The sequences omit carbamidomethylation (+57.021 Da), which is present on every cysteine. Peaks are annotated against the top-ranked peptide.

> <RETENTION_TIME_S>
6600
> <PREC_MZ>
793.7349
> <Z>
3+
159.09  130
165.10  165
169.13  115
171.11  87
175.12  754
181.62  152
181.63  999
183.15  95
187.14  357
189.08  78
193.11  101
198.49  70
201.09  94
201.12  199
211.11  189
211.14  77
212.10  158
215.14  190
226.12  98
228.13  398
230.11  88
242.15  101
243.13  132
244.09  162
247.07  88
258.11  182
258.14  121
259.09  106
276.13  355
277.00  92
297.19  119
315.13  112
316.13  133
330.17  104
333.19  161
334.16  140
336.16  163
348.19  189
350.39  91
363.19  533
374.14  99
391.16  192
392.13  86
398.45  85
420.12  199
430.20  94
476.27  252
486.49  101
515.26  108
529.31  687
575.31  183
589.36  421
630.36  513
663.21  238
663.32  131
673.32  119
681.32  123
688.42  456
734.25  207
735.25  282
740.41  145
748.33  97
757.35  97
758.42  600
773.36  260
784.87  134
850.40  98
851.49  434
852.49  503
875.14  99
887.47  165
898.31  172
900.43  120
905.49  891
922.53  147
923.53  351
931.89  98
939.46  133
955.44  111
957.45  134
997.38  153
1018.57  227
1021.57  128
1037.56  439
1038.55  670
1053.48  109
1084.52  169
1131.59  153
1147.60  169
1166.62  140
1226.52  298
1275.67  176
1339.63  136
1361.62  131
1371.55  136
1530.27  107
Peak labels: 175.12 -> y1 | 211.11 -> b2-NH3 | 228.13 -> b2 | 258.14 -> internal-VGT | 330.17 -> internal-SLE | 333.19 -> y3 | 529.31 -> y5 | 630.36 -> y6 | 740.41 -> y7-H2O | 758.42 -> y7 | 887.47 -> y8-H2O | 900.43 -> b8 | 905.49 -> y8 | 957.45 -> b9 | 1018.57 -> y9 | 1147.60 -> y10 | 1275.67 -> y11 | 1361.62 -> b12
Sequence: VQSLEDLDGFQELFQTPVGTR
Chance of being right: 99%
Modifications: none | Chemical formula: C105H163N27O36 | Calculated monoisotopic mass: 2378.1754 Da | Precursor error: +3.1 ppm | Share of listed intensity explained: 28% | Protein: Proliferation marker protein Ki-67 isoform X4 (Mki67, A0A9J7JL39) | Position in protein: 1339-1359

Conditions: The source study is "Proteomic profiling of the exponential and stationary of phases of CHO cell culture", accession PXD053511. Sample origin: Cricetulus griseus. Conditions of this sample: strain: CHO-K1GS (non-antibody producing); material: cell pellet; medium: CD FortiCHO with 4 mM L-glutamine; treatment: cycloheximide before harvest; dose: 100 µg/ml for 5 min; time: 96 h (exponential phase). Digestion enzyme: trypsin. The instrument in this experiment was Orbitrap Eclipse; ions were fragmented by HCD.